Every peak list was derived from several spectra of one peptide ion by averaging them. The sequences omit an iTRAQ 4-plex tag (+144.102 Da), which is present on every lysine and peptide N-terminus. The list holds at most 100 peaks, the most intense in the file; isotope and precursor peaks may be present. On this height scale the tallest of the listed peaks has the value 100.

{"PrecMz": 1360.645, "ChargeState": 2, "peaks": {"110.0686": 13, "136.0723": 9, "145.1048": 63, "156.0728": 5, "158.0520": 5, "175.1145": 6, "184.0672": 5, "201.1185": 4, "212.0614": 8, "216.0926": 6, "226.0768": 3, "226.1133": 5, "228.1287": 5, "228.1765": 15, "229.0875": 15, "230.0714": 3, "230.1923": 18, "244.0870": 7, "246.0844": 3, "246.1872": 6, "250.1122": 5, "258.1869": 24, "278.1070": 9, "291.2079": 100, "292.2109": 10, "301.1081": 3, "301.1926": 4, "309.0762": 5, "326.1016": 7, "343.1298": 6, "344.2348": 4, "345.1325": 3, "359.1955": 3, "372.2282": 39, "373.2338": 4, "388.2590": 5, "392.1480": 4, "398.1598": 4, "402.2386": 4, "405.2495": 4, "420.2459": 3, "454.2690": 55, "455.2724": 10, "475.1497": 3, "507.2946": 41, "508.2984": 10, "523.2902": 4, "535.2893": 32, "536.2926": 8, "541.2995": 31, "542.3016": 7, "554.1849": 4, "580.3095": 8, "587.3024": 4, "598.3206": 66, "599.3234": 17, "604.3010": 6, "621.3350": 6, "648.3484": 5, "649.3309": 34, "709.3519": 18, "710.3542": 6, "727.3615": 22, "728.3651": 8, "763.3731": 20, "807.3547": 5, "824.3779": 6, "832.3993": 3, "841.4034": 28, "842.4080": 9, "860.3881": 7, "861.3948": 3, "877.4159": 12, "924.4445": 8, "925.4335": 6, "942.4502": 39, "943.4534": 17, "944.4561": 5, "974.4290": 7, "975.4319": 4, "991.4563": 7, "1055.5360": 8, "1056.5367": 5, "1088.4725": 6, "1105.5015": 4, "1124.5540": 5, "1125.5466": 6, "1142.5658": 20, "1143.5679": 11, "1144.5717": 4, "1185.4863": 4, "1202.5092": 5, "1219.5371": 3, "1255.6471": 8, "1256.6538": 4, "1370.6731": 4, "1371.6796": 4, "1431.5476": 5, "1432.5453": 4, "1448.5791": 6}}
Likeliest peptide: INYNNNNNNMDISITNEGSYK
How sure: confident, 99%
Theoretical neutral mass: 2719.2751 Da
Matched intensity: 87%
Bond coverage: 20 of 20
Residues whose order the peaks leave open: none
Matched peaks: 136.0723 imm. Y, 145.1048 cleaved tag, 201.1185 IS internal, 216.0926 TN internal, 226.0768 NE-H2O internal, 229.0875 NN internal, 230.1923 a_1, 244.0870 NE internal, 246.0844 NM internal, 250.1122 NY-CO internal, 258.1869 b_1, 278.1070 NY internal, 291.2079 y_1, 292.2109 y_1 iso1, 301.1081 NEG internal, 343.1298 NNN internal, 344.2348 a_2, 345.1325 TNE internal, 372.2282 b_2, 373.2338 b_2 iso1, 392.1480 NYN internal, 454.2690 y_2, 455.2724 y_2 iso1, 475.1497 NNMD internal, 507.2946 a_3, 508.2984 a_3 iso1, 523.2902 y_3-H2O, 535.2893 b_3, 536.2926 b_3 iso1, 541.2995 y_3, 542.3016 y_3 iso1, 580.3095 y_4-H2O, 598.3206 y_4, 599.3234 y_4 iso1, 621.3350 a_4, 649.3309 b_4, 709.3519 y_5-H2O, 710.3542 y_5-H2O iso1, 727.3615 y_5, 728.3651 y_5 iso1, 763.3731 b_5, 824.3779 y_6-NH3, 841.4034 y_6, 842.4080 y_6 iso1, 860.3881 b_6-NH3, 861.3948 b_6-NH3 iso1, 877.4159 b_6, 924.4445 y_7-H2O, 925.4335 y_7-NH3, 942.4502 y_7, 943.4534 y_7 iso1, 944.4561 y_7 iso2, 974.4290 b_7-NH3, 975.4319 b_7-NH3 iso1, 991.4563 b_7, 1055.5360 y_8, 1056.5367 y_8 iso1, 1088.4725 b_8-NH3, 1105.5015 b_8, 1124.5540 y_9-H2O, 1125.5466 y_9-NH3, 1142.5658 y_9, 1143.5679 y_9 iso1, 1144.5717 y_9 iso2, 1202.5092 b_9-NH3, 1219.5371 b_9, 1255.6471 y_10, 1256.6538 y_10 iso1, 1370.6731 y_11, 1371.6796 y_11 iso1, 1448.5791 b_11-NH3

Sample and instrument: In terms of species, the sample is from Plasmodium falciparum. The fragments were produced by HCD.